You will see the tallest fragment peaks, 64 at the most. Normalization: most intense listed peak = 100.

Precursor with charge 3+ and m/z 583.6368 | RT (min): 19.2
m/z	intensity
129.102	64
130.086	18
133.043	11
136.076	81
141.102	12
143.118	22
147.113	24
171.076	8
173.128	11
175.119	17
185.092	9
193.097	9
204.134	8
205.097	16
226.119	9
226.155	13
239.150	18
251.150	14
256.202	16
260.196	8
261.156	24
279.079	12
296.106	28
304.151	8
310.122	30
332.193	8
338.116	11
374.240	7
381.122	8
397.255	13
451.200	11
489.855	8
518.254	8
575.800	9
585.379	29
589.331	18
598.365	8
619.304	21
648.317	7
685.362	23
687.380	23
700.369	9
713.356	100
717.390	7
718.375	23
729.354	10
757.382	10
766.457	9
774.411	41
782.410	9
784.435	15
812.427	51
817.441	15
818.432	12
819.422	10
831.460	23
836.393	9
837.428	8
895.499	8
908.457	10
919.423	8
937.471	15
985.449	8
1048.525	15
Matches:
- VRPSSE[Carbamidomethyl]VYGQTNIGGK | 30%
- [Carbamidomethyl]-VRPSSEVYGQTNIGGK | 25%
The peaks do not settle the modification site.
Precursor neutral mass: 1747.889 Da
Identified fragments under the best match:
129.102	64	y1-H2O
130.086	18	y1-NH3
133.043	11	?
136.076	81	immonium Y
141.102	12	?
143.118	22	?
147.113	24	y1
171.076	8	?
173.128	11	?
175.119	17	?
185.092	9	?
193.097	9	?
204.134	8	y2
205.097	16	?
226.119	9	?
226.155	13	?
239.150	18	b2-NH3
251.150	14	?
256.202	16	?
260.196	8	?
261.156	24	y3
279.079	12	?
296.106	28	?
304.151	8	?
310.122	30	?
332.193	8	?
338.116	11	?
374.240	7	y4
381.122	8	?
397.255	13	?
451.200	11	?
489.855	8	?
518.254	8	?
575.800	9	?
585.379	29	?
589.331	18	y6
598.365	8	?
619.304	21	?
648.317	7	?
685.362	23	a6
687.380	23	?
700.369	9	y7-NH3
713.356	100	b6
717.390	7	y7
718.375	23	?
729.354	10	?
757.382	10	y8-NH3
766.457	9	?
774.411	41	y8
782.410	9	?
784.435	15	a7
812.427	51	b7
817.441	15	?
818.432	12	?
819.422	10	?
831.460	23	?
836.393	9	?
837.428	8	?
895.499	8	?
908.457	10	?
919.423	8	?
937.471	15	y9
985.449	8	?
1048.525	15	?

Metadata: Protease used: trypsin. The instrument in this experiment was Q Exactive HF; ions were fragmented by HCD.